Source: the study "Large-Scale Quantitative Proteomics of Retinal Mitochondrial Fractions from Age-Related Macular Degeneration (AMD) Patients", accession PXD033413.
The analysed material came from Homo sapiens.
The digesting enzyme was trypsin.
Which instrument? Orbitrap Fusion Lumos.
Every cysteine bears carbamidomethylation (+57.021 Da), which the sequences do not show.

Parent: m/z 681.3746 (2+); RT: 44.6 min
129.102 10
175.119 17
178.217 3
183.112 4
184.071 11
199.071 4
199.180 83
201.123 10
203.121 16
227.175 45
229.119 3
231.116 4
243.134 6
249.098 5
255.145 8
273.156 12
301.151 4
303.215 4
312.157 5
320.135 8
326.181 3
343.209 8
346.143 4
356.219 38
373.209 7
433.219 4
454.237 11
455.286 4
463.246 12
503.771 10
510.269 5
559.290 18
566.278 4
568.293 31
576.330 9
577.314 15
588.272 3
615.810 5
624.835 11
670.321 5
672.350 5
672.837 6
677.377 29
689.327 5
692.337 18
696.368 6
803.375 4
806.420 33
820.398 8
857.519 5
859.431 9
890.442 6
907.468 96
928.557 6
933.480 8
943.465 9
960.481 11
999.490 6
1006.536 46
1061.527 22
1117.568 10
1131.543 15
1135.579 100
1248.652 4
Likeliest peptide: LIEVTETICKR, probability 99%
Molecular formula: C58H104N16O19S
Theoretical neutral mass: 1360.7384 Da
Matched intensity: 68%
Bonds covered: 10 of 10
Measured neutral mass: 1360.735 Da
Assigned peaks:
129.102 10 ?
175.119 17 y(1)+
178.217 3 ?
183.112 4 int VT-H2O
184.071 11 ?
199.071 4 ?
199.180 83 a(2)+
201.123 10 int VT
203.121 16 ?
227.175 45 b(2)+
229.119 3 int EV
231.116 4 ?
243.134 6 int IE
249.098 5 ?
255.145 8 ?
273.156 12 ?
301.151 4 ?
303.215 4 y(2)+
312.157 5 ?
320.135 8 ?
326.181 3 ?
343.209 8 ?
346.143 4 ?
356.219 38 b(3)+
373.209 7 ?
433.219 4 ?
454.237 11 y(7)++
455.286 4 b(4)+
463.246 12 y(3)+
503.771 10 y(8)++
510.269 5 ?
559.290 18 y(9)-H2O++
566.278 4 ?
568.293 31 y(9)++
576.330 9 y(4)+
577.314 15 ?
588.272 3 ?
615.810 5 ?
624.835 11 y(10)++
670.321 5 ?
672.350 5 ?
672.837 6 ?
677.377 29 y(5)+
689.327 5 ?
692.337 18 ?
696.368 6 ?
803.375 4 ?
806.420 33 y(6)+
820.398 8 ?
857.519 5 ?
859.431 9 ?
890.442 6 y(7)-NH3+
907.468 96 y(7)+
928.557 6 ?
933.480 8 ?
943.465 9 ?
960.481 11 ?
999.490 6 ?
1006.536 46 y(8)+
1061.527 22 ?
1117.568 10 y(9)-H2O+
1131.543 15 ?
1135.579 100 y(9)+
1248.652 4 y(10)+